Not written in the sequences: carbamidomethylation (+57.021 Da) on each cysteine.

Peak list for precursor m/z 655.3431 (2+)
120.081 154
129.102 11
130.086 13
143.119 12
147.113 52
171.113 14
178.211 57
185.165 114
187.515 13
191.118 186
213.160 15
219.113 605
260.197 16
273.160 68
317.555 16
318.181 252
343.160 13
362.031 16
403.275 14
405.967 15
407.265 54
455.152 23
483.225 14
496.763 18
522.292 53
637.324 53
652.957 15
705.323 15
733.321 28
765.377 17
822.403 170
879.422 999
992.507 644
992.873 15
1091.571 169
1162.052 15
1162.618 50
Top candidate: FAVIGGQDDFLK, 99%
PTMs: none
Theoretical neutral mass: 1308.6714 Da
Explained intensity: 92%
Cleavages seen: 11 of 11
Source protein: Pentatricopeptide repeat-containing protein 1, mitochondrial (LOC113496834, A0A7E5VUR5)
Organism: Trichoplusia ni
Precursor neutral mass: 1308.672 Da
Residues whose order the peaks leave open: none
Marked peaks: {"879.422": "y8", "992.507": "y9", "219.113": "b2", "318.181": "b3", "191.118": "a2", "822.403": "y7", "1091.571": "y10", "120.081": "immonium F", "185.165": "internal VI-CO", "407.265": "y3", "522.292": "y4", "637.324": "y5", "147.113": "y1", "1162.618": "y11", "496.763": "y9++", "765.377": "y6", "260.197": "y2", "213.160": "internal VI", "171.113": "internal AV", "130.086": "y1-NH3", "143.119": "internal AV-CO", "129.102": "y1-H2O"}

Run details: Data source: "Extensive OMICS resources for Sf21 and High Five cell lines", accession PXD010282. The study's record names Spodoptera frugiperda and Trichoplusia ni. Conditions of this sample: strain: High Five; material: cells; extract: tryptic peptides, high pH reversed-phase prefractionated; method: MaxQuant Andromeda peak list, HCD FTMS. The digesting enzyme was trypsin. Fragment peaks have been charge-reduced to 1+ wherever their charge could be determined.